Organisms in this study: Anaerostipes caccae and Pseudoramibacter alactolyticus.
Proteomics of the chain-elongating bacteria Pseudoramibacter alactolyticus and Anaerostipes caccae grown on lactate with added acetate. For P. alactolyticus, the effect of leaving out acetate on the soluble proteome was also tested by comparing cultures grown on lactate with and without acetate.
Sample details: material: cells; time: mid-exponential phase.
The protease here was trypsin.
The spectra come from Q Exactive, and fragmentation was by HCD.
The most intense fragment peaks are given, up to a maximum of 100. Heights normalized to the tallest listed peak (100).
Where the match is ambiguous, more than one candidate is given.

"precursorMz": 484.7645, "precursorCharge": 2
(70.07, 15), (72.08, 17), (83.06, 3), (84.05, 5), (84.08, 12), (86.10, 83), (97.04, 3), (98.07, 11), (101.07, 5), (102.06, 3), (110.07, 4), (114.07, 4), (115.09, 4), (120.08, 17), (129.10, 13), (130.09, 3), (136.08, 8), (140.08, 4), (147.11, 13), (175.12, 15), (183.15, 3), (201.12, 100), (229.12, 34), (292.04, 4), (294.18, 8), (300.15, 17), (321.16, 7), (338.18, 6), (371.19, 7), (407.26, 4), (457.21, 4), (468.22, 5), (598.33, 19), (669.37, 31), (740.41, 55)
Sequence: DLAAIFYR
ID confidence: 99%
Also possible: none
Theoretical neutral mass: 967.5127 Da | Mass error: +1.8 ppm | Backbone bonds with an ion: 5 of 7 | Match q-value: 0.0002 | Organism: Anaerostipes caccae | Observed mass: 967.514 Da
Ion assignments:
86.10,immonium L/I
120.08,immonium F
136.08,immonium Y
175.12,y1
201.12,a2
229.12,b2
300.15,b3
321.16,y2-NH3
338.18,y2
371.19,b4
468.22,y3-NH3
598.33,y4
669.37,y5
740.41,y6